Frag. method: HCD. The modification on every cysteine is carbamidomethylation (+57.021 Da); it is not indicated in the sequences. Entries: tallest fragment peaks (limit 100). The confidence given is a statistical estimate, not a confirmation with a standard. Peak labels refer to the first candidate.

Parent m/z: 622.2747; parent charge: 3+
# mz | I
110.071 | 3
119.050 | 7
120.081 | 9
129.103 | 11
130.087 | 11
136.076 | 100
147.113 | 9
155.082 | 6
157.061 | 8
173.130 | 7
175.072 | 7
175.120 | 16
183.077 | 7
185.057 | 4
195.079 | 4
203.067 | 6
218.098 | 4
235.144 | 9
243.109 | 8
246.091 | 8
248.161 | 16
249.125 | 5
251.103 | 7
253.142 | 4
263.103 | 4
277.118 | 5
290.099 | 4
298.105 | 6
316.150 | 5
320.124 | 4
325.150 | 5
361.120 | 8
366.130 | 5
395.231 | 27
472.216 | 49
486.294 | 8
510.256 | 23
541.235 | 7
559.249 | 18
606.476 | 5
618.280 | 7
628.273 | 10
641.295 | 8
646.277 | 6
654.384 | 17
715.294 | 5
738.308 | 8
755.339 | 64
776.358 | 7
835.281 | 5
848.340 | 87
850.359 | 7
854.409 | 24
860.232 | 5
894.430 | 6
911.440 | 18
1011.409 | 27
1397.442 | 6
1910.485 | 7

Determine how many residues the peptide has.
Number of residues: 16.

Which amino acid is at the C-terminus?
The residue is lysine (K).

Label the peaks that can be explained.
147.113,y1 +K
248.161,y2 +T
395.231,y3 +F
510.256,y4 +D
641.295,y5 +M
755.339,y6 +N
854.409,y7 +V
472.216,b4
559.249,b5 +S
646.277,b6 +S
848.340,b8 +SD
1011.409,b9 +Y
129.103,y1-H2O
130.087,y1-NH3
738.308,y6-NH3
541.235,b5-H2O
628.273,b6-H2O
157.061,SS-H2O internal
175.072,SS internal
185.057,DS-H2O internal
203.067,DS internal
218.098,NM-CO internal
246.091,NM internal
249.125,FT internal
263.103,DF internal
290.099,DSS internal
361.120,NMD internal
366.130,SDY internal
120.081,F immonium
136.076,Y immonium

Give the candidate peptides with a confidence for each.
1. READSSSDYVNMDFTK: 0.99